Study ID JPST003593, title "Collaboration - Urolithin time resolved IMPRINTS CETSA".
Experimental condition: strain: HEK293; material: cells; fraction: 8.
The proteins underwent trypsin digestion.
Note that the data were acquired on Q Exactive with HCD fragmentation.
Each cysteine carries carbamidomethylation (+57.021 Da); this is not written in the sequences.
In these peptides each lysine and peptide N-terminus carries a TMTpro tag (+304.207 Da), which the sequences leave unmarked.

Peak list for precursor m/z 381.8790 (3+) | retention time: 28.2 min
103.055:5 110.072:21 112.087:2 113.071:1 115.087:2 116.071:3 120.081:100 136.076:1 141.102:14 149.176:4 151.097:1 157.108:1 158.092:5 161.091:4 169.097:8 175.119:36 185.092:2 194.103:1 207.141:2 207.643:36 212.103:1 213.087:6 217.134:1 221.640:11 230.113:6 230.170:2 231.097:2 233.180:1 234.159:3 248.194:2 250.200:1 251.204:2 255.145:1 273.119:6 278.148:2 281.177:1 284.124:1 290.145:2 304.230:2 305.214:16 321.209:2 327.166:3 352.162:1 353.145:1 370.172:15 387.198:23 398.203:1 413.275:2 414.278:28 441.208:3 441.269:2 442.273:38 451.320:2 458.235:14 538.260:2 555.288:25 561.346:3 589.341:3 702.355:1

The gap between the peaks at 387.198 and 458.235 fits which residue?
Here the gap is 71.037, a match for alanine (A) with its residue mass of 71.037.

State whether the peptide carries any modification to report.
No, none to report.

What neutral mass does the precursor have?
(m/z − 1.00728) × 3 = 1142.615 Da.

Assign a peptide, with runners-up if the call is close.
HFPAPDR (99%)

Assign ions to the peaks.
175.119 y(1), 290.145 y(2), 387.198 y(3), 194.103 y(3) 2+, 458.235 y(4), 555.288 y(5), 278.148 y(5) 2+, 702.355 y(6), 442.273 b(1), 221.640 b(1) 2+, 589.341 b(2), 157.108 y(1)-H2O, 158.092 y(1)-NH3, 273.119 y(2)-NH3, 370.172 y(3)-NH3, 441.208 y(4)-NH3, 538.260 y(5)-NH3, 414.278 a(1), 561.346 a(2), 141.102 internal-PA-CO, 169.097 internal-PA, 185.092 internal-PD-CO, 213.087 internal-PD, 284.124 internal-APD, 110.072 imm H, 112.087 imm R-NH3, 120.081 imm F, 305.214 cleaved tag

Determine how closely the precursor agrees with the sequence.
Error in ppm: -0.5 (calculated m/z 381.8792).

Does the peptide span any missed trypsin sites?
No, none.

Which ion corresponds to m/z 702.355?
m/z 702.355 = y(6); the last 6 residues (FPAPDR), charge 1+.

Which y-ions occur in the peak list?
y1, y2, y3, y4, y5 and y6.